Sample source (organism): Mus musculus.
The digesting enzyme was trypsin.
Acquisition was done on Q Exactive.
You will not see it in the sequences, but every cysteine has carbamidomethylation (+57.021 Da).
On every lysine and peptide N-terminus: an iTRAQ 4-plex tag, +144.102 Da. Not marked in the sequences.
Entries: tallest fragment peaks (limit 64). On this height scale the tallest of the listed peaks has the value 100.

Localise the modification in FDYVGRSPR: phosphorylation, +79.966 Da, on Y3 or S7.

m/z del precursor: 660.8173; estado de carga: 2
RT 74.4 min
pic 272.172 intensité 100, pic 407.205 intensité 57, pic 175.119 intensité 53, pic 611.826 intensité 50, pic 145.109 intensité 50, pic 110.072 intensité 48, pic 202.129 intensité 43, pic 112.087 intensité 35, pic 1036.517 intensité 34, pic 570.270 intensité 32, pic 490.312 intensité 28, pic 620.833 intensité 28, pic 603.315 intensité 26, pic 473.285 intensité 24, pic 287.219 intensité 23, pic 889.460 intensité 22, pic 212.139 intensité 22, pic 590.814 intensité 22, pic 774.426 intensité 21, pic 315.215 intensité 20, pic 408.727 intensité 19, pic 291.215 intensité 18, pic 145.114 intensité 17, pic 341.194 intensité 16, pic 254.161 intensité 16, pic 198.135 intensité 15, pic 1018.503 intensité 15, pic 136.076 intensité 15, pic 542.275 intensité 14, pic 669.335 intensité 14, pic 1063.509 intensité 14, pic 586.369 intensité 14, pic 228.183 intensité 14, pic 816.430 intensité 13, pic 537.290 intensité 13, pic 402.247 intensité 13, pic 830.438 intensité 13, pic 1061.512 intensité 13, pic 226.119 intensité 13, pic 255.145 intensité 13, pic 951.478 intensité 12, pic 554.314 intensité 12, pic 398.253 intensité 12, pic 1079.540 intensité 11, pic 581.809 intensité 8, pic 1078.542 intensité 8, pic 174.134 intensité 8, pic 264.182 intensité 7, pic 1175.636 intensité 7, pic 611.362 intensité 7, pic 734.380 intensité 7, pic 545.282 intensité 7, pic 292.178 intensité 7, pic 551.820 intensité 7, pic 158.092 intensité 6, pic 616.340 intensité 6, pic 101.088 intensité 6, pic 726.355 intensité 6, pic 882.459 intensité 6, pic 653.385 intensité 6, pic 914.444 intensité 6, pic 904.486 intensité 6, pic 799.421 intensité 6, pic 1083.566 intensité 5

There is a fit between b3 at 570.270, b4 at 669.335 and b5 at 726.355 and S7, and none between b3 at 570.270, b4 at 669.335 and b5 at 726.355 and Y3. The peptide is FDYVGRS[+79.9663]PR; the site is S7.

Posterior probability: 99%
Peak assignments: 272.17 y2, 407.21 b2, 175.12 y1, 611.83 p-H3PO4(2+), 145.11 tag ion, 112.09 imm(R-NH3), 570.27 b3, 408.73 y7-H3PO4(2+), 341.19 y3-H3PO4, 254.16 y2-H2O, 136.08 imm(Y), 542.28 a3, 669.34 b4, 255.15 y2-NH3, 951.48 b7-H3PO4, 554.31 y5-H3PO4, 264.18 a1, 292.18 b1, 158.09 y1-NH3, 726.36 b5, 882.46 b6, 653.39 y6-H3PO4